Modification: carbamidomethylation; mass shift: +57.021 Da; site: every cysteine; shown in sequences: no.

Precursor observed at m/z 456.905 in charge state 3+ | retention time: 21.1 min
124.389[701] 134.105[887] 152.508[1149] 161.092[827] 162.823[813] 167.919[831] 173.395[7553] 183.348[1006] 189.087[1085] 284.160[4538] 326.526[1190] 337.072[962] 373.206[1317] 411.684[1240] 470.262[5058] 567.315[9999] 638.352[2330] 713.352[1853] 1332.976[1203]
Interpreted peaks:
470.26: y4
567.32: y5 +P
284.16: y5^2
638.35: y6 +A
189.09: b2 +TS
373.21: b4 +IA
713.35: b8-H2O
161.09: a2
Likeliest peptide: TSIAAEASAPPPEK (90%)
Chemical formula: C59H97N15O22; Theoretical neutral mass: 1367.6933 Da; Backbone bonds with an ion: 5 of 13; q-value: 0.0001; Protein's organism: Ferrimicrobium acidiphilum; Observed mass: 1367.693 Da; Order taken from the database: T1-S2, I3-A4, A5-S8, P11-K14

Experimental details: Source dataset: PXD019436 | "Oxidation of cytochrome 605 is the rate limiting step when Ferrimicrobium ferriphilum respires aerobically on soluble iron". Species: Ferrimicrobium acidiphilum DSM 19497. Experimental condition: run type: fraction series; strain: DSM 19497; material: cells; fraction: basic reverse phase fraction 12. Proteins were cut into peptides with trypsin. The mass spectrometer used was Orbitrap Fusion, with HCD as the fragmentation method.